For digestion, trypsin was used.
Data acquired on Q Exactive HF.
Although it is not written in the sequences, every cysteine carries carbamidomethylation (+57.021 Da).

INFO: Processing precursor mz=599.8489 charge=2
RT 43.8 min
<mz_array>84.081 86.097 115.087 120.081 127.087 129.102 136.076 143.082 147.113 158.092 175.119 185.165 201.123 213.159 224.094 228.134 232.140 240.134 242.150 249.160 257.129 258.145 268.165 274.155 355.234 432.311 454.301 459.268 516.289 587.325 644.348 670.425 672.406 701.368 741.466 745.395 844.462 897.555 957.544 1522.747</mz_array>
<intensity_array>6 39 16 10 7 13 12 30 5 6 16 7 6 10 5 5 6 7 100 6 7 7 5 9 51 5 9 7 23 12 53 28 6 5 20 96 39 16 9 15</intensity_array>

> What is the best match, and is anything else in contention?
{"(carb)-VVLVTGAGGGLGR": "very likely"}

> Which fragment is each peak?
imm(L/I) (86.097) | a1 (115.087) | b1 (143.082) | y1-NH3 (158.092) | y1 (175.119) | internal VL-CO (185.165) | internal VT (201.123) | internal VL (213.159) | internal GGL (228.134) | y2 (232.140) | internal VTG-H2O (240.134) | b2 (242.150) | internal VTG (258.145) | b3 (355.234) | b4 (454.301) | y5 (459.268) | y6 (516.289) | y7 (587.325) | y8 (644.348) | y9 (745.395) | y10 (844.462) | y11 (957.544)

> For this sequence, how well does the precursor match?
Since the calculated m/z is 599.8488, the error works out to +0.2 ppm.

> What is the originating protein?
Peroxisomal multifunctional enzyme type 2 (Hsd17b4, P51660), residues 11 to 23.

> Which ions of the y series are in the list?
y1, y2, y5, y6, y7, y8, y9, y10 and y11.